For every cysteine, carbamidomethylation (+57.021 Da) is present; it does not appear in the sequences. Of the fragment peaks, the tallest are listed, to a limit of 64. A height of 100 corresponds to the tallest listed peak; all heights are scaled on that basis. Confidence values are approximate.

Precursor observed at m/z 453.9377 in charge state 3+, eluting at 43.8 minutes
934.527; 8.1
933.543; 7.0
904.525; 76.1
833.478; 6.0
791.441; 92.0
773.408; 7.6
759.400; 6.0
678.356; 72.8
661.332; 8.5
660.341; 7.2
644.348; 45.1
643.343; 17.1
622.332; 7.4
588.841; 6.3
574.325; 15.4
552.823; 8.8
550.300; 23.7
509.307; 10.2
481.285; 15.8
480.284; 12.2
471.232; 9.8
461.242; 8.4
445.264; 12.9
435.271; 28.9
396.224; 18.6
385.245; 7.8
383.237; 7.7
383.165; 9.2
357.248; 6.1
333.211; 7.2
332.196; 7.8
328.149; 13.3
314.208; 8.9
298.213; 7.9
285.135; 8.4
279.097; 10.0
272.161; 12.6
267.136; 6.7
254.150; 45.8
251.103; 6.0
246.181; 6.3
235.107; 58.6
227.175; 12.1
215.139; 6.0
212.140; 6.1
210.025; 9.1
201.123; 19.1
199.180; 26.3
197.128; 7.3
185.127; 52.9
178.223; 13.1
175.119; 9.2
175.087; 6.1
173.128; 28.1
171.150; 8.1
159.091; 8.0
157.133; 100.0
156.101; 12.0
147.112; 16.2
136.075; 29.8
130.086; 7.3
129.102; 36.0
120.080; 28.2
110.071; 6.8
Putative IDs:
  ALASILLQDHIR(+10), 99%
Error: +0.2 ppm
Share of listed intensity explained: 56%
Backbone bonds with an ion: 9 of 11
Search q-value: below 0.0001
From protein: Atlastin-3 (ATL3, Q6DD88)
Position in protein: 45-56
Taxon: Homo sapiens
Precursor neutral mass: 1358.791 Da
Stretches of unproven order: A1-L2, I11-R12
Labelled peaks: a2 = 157.13 | y6 = 791.44 | y7 = 904.53 | y5 = 678.36 | b2 = 185.13 | int(LAS-H2O) = 254.15 | y3 = 435.27 | int(SI-CO) = 173.13 | int(IL-CO) = 199.18 | y4 = 550.30 | int(SI) = 201.12 | y6²⁺ = 396.22 | int(LAS) = 272.16 | int(IL) = 227.18 | y8²⁺ = 509.31 | int(SIL) = 314.21 | y9²⁺ = 552.82 | y5-NH3 = 661.33 | y2 = 298.21 | int(LASI) = 385.25 | y5-H2O = 660.34 | imm(H) = 110.07 | y4-NH3²⁺ = 267.14

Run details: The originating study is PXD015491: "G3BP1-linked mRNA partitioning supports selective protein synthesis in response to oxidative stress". The origin of the sample is Homo sapiens. Experimental condition: strain: PC-3; material: cells; extract: streptavidin pull-down of APEX-biotinylated proteins; silac mix: light empty-vector APEX control and heavy APEX-G3BP1. Enzymatic digestion was performed using trypsin. Instrument: Orbitrap Fusion Lumos; fragmentation: HCD.